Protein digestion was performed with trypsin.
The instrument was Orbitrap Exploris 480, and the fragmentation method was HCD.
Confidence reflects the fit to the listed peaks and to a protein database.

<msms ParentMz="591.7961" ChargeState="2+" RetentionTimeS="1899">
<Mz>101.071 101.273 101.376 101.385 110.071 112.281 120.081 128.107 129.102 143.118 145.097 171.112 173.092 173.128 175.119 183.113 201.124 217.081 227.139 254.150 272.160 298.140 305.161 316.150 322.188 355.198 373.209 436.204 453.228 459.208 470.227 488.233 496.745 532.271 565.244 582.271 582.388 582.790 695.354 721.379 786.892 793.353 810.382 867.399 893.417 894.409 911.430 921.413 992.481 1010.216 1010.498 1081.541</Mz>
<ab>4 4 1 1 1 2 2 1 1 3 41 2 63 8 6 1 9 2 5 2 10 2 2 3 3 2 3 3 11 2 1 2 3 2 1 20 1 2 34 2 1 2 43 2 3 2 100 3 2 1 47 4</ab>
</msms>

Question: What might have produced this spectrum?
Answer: TAVTDIEMFR
Posterior probability: 99%

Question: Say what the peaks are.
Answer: 120.081 -> imm F, 143.118 -> internal-AV-28, 145.097 -> a2, 171.112 -> internal-AV, 173.092 -> b2, 173.128 -> internal-VT-28, 175.119 -> y1, 183.113 -> internal-VT-18, 201.124 -> internal-VT, 217.081 -> internal-TD, 254.150 -> b3-18, 272.160 -> b3, 298.140 -> internal-VTD-18, 305.161 -> y2-17, 316.150 -> internal-VTD, 322.188 -> y2, 355.198 -> b4-18, 373.209 -> b4, 436.204 -> y3-17, 453.228 -> y3, 459.208 -> internal-TDIE, 470.227 -> b5-18, 488.233 -> b5, 496.745 -> y8-18^2+, 532.271 -> y9-18^2+, 565.244 -> y4-17, 582.271 -> y4, 582.790 -> prec-18^2+, 695.354 -> y5, 793.353 -> y6-17, 810.382 -> y6, 893.417 -> y7-18, 894.409 -> y7-17, 911.430 -> y7, 992.481 -> y8-18, 1010.498 -> y8, 1081.541 -> y9